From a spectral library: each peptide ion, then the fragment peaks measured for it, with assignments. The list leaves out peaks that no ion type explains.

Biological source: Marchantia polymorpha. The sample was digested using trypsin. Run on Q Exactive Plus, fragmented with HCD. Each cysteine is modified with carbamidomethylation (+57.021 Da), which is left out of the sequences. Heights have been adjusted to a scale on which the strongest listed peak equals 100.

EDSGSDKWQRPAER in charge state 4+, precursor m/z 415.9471
(102.0551 15) [a1], (117.0661 12) [int(SG-CO)], (145.0605 17) [int(SG)],
(159.0910 12) [immonium W], (175.1189 46) [y1], (227.0660 31) [b2-H2O],
(314.6790 7) [y5^2], (357.5327 14) [y8^3], (370.1959 9) [y6-NH3^2],
(378.7091 42) [y6^2], (395.8745 13) [y9^3], (424.8861 53) [y10^3],
(443.8933 88) [y11^3], (471.7487 89) [y7^2], (472.9038 100) [y12^3],
(511.2473 14) [y13^3], (535.7961 50) [y8^2], (593.3105 30) [y9^2],
(636.8246 28) [y10^2], (665.3373 32) [y11^2]
Certainty: confident, 99%

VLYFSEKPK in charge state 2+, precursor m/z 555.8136
(120.0806 8) [immonium F], (129.1022 34) [y1-H2O], (136.0755 52) [immonium Y],
(185.1646 100) [a2], (213.1594 61) [b2], (244.1650 14) [y2],
(283.1436 17) [int(YF-CO)], (311.1381 11) [int(YF)], (345.1768 8) [int(SEK)],
(372.2592 7) [y3], (376.2233 9) [b3], (449.7361 19) [y7^2],
(506.2803 10) [y8^2], (588.3331 35) [y5], (735.4025 52) [y6],
(898.4656 84) [y7], (1011.5435 10) [y8]
Certainty: confident, 99%

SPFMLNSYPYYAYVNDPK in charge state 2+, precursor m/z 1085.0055
(120.0806 42) [immonium F], (129.1020 19) [y1-H2O], (136.0751 18) [immonium Y],
(147.1122 11) [y1], (157.0967 15) [a2], (185.0913 22) [b2],
(217.1335 10) [int(PF-CO)], (244.1646 71) [y2], (245.1274 22) [int(PF)],
(314.1487 10) [b3-H2O], (332.1594 71) [b3], (376.1674 16) [int(PFM)],
(424.1836 10) [int(YPY)], (435.2033 12) [a4], (463.1988 36) [b4],
(473.2355 15) [y4], (489.2488 10) [int(PFML)], (495.2199 10) [int(PYYA)],
(548.2835 18) [a5], (572.2983 12) [y5], (576.2843 26) [b5],
(658.2848 10) [int(PYYAY)], (690.3203 12) [b6], (735.3628 18) [y6],
(757.3542 9) [int(PYYAYV)], (777.3508 8) [b7], (806.3951 15) [y7],
(923.4037 8) [b8-NH3], (940.4125 8) [b8], (969.4538 10) [y8],
(1229.5812 100) [y10], (1392.6476 27) [y11], (1479.6691 21) [y12],
(1593.7209 33) [y13], (1706.7815 12) [y14]
Certainty: confident, 99%

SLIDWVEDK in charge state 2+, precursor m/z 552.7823
(129.1019 6) [y1-H2O], (130.0857 3) [y1-NH3], (147.1122 6) [y1],
(159.0910 8) [immonium W], (173.1278 100) [a2], (199.1797 3) [int(LI-CO)],
(201.1225 44) [b2], (227.1745 1) [int(LI)], (229.1173 6) [int(ID)],
(258.1596 2) [int(WV-CO)], (262.1382 11) [y2], (274.1173 2) [int(DW-CO)],
(286.1528 2) [int(WV)], (302.1128 6) [int(DW)], (314.2057 2) [b3],
(373.1698 9) [y3-H2O], (391.1804 12) [y3], (401.1803 3) [int(DWV)],
(415.1956 7) [int(IDW)], (429.2318 1) [b4], (452.7216 1) [y7^2],
(490.2480 10) [y4], (514.2624 2) [int(IDWV)], (530.2205 4) [int(DWVE)],
(676.3271 23) [y5], (791.3530 40) [y6], (904.4365 46) [y7]
Certainty: confident, 99%